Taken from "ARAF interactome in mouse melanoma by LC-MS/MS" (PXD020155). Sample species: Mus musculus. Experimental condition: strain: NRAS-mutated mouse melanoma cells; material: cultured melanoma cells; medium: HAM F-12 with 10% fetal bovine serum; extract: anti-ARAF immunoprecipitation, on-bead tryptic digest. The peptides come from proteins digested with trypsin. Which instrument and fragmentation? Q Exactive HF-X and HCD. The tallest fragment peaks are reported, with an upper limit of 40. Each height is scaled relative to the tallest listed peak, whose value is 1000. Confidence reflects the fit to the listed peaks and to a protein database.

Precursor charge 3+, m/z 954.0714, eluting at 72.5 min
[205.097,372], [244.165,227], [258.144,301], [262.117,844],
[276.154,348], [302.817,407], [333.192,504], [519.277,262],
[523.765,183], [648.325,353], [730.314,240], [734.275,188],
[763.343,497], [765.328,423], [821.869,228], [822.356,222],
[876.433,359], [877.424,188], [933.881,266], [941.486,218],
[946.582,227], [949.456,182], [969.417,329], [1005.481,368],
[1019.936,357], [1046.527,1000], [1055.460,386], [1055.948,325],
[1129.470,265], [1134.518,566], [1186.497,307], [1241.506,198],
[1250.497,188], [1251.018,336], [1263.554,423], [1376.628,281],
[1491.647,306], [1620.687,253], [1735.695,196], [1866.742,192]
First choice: GFGVENM(+15.99)ATAMDEDLEEELDEKDEK
Estimated confidence: 99%
PTMs: oxidation on M7
Formula: C117H182N28O51S2
Precursor mass error: -0.9 ppm
Intensity explained: 58%
Bonds covered: 18 of 24
Protein's organism: Mus musculus
Order taken from the database: G1-F2, E5-M7, M11-D12, K22-D23, E24-K25
Peaks accounted for: 262.117 b3+, 1134.518 y9+, 763.343 y6+, 1263.554 y10+, 1055.460 y18++, 205.097 b2+, 1005.481 y8+, 876.433 y7+, 1019.936 y17++, 648.325 y5+, 276.154 y2+, 969.417 y16++, 1491.647 y12+, 258.144 y2-H2O+, 1376.628 y11+, 933.881 y15++, 519.277 y4+, 1620.687 y13+, 822.356 b8+, 1241.506 y21-H2O++, 734.275 b7-NH3+, 1250.497 y21++